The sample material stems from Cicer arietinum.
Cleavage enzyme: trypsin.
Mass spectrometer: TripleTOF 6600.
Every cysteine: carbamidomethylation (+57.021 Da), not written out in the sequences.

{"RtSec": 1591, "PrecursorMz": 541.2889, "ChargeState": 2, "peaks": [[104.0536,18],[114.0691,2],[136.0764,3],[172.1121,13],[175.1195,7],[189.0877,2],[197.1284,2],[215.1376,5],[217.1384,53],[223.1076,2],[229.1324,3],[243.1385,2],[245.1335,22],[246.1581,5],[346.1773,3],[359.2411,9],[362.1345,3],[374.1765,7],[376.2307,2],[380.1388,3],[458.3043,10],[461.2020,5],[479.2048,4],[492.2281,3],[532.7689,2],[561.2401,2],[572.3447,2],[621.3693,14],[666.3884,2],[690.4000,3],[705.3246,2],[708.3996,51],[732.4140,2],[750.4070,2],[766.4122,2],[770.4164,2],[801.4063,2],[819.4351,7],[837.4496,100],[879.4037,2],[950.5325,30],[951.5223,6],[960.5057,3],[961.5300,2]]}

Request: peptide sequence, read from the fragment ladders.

The 2+ precursor ion, m/z 541.2889, has neutral mass 1080.563 Da.

y series, read from the C-terminus, starting from water plus a proton (19.018):
y1 175.1195: +156.1017 = R
y2 246.1581: +71.0386 = A
y3 359.2411: +113.0830 = L/I
y4 458.3043: +99.0632 = V
y5 621.3693: +163.0650 = Y
y6 708.3996: +87.0303 = S
y7 837.4496: +129.0500 = E
y8 950.5325: +113.0829 = L/I
What remains between the final y ion and the whole peptide (MH+)? 131.04 = M

The b ions, taken from the N-terminus, build up from a proton (1.007):
b2 245.1335: +244.1262 = a gap that fits F + P, or L/I + M (order open)
b3 374.1765: +129.0430 = E
b4 461.2020: +87.0255 = S

The match is MLESYVIAR (calculated mass 1080.564 Da). Note that the steps do not separate L from I.

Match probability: 0.99
Explained peaks:
* 175.1195 = y1 +R
* 246.1581 = y2 +A
* 359.2411 = y3 +I
* 458.3043 = y4 +V
* 621.3693 = y5 +Y
* 708.3996 = y6 +S
* 837.4496 = y7 +E
* 950.5325 = y8 +L
* 245.1335 = b2 +ML
* 374.1765 = b3 +E
* 461.2020 = b4 +S
* 229.1324 = y2-NH3
* 690.4000 = y6-H2O
* 819.4351 = y7-H2O
* 705.3246 = b6-H2O
* 217.1384 = a2
* 346.1773 = a3
* 532.7689 = precursor-NH3++
* 104.0536 = imm(M)
* 136.0764 = imm(Y)